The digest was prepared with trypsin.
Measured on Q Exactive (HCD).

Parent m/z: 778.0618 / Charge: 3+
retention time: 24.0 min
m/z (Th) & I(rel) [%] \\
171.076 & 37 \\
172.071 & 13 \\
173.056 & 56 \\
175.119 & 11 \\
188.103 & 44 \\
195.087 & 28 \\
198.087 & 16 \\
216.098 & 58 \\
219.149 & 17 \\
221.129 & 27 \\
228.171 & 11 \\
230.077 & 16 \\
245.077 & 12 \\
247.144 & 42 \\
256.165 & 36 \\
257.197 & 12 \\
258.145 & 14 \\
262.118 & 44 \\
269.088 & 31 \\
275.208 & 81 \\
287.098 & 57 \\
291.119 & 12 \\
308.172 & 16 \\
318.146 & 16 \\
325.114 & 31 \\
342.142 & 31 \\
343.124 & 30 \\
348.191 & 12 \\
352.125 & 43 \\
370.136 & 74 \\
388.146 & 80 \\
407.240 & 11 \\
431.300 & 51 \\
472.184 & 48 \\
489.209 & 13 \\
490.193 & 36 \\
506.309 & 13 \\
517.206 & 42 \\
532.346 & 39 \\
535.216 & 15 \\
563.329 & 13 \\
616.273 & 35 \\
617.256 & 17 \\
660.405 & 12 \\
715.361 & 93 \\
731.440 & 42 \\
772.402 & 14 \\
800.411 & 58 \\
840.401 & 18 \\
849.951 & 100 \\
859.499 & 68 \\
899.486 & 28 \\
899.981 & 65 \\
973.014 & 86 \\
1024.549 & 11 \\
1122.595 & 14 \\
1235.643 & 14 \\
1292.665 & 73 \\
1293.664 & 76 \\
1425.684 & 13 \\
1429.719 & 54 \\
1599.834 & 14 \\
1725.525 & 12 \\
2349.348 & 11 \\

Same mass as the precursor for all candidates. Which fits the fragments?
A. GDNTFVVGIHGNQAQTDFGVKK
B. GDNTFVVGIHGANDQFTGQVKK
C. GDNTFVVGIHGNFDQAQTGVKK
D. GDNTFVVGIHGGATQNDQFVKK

Answer: C
Looking at matched b and y ions, we get 15 for A, 15 for B, 19 for C and 14 for D.

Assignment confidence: 99%
Peaks accounted for: {"int. GN": 172.071, "b2": 173.056, "int. NT-CO": 188.103, "int. HG": 195.087, "int. NT-H2O": 198.087, "int. NT": 216.098, "int. FV-CO": 219.149, "int. VK": 228.171, "int. DN": 230.077, "int. FV": 247.144, "int. VVG": 256.165, "y2-H2O": 257.197, "int. TGV": 258.145, "int. NF": 262.118, "b3-H2O": 269.088, "y2": 275.208, "b3": 287.098, "int. GIH": 308.172, "int. TFV": 348.191, "b4-H2O": 370.136, "b4": 388.146, "int. VGIH": 407.240, "y4": 431.300, "b5-H2O": 517.206, "y5": 532.346, "b5": 535.216, "b6-H2O": 616.273, "b6-NH3": 617.256, "y6": 660.405, "y13^2": 715.361, "y7": 731.440, "y15^2": 800.411, "y16^2": 849.951, "y8": 859.499, "y17^2": 899.486, "y18^2": 973.014, "y11": 1235.643, "y12": 1292.665, "y12+i": 1293.664, "y13": 1429.719, "y15": 1599.834}